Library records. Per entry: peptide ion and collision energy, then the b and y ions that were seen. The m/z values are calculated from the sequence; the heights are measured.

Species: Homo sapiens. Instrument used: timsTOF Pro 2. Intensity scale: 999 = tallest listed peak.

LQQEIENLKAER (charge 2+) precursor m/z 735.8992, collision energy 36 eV
242.150 247 b2
304.162 465 y2
370.208 692 b3
375.199 277 y3
499.251 999 b4
503.294 564 y4
612.335 119 b5
730.421 109 y6
741.378 237 b6
859.463 841 y7
968.505 228 b8
972.547 228 y8
1101.590 218 y9
1167.637 109 b10
1229.648 613 y10
1296.679 356 b11

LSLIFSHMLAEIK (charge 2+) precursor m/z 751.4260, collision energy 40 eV
314.207 699 b3
389.239 488 y3
427.292 111 b4
573.361 999 y5
574.360 344 b5
661.392 611 b6
704.401 611 y6
841.460 122 y7
928.492 122 y8
929.491 278 b8
1042.575 300 b9
1075.560 522 y9
1113.613 322 b10
1188.645 777 y10
1242.655 555 b11
1301.729 111 y11

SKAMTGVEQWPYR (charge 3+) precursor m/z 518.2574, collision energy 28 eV
216.134 257 b2
218.121 253 y3^2+
287.171 177 b3
311.161 197 y4^2+
338.178 44 b7^2+
338.182 173 y2
402.700 201 b8^2+
418.212 96 b4
435.235 999 y3
489.246 156 y7^2+
519.260 209 b5
576.281 473 b6
621.314 273 y4
675.349 213 b7
733.366 277 y12^2+
749.373 165 y5
804.392 213 b8
878.416 277 y6
932.451 60 b9
1118.530 160 b10
1135.553 165 y9

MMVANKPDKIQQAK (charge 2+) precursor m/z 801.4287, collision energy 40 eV
433.194 694 b4
715.446 694 y6
927.526 860 y8
1055.621 833 y9
1240.701 749 y11
1256.649 999 b11

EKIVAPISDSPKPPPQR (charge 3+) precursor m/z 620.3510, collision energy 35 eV
258.145 500 b2
361.719 999 y6^2+
371.229 154 b3
400.230 691 y3
410.245 309 y7^2+
470.297 272 b4
497.283 191 y4
541.334 73 b5
554.791 176 y10^2+
594.336 478 y5
659.859 250 y12^2+
695.378 95 y13^2+
722.431 184 y6
744.912 463 y14^2+
819.484 154 y7
1021.543 367 y9
1108.575 176 y10
1221.659 184 y11
1318.711 301 y12

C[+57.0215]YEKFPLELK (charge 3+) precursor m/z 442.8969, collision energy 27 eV
260.197 274 y2
324.101 979 b2
389.239 392 y3
453.144 450 b3
502.324 940 y4
599.376 881 y5
746.445 255 y6
874.540 999 y7

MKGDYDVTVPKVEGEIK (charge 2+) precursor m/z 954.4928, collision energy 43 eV
260.197 662 y2
432.191 370 b4
575.304 135 y5
899.520 662 y8
910.398 618 b8
1099.636 999 y10
1106.519 864 b10
1476.794 326 y13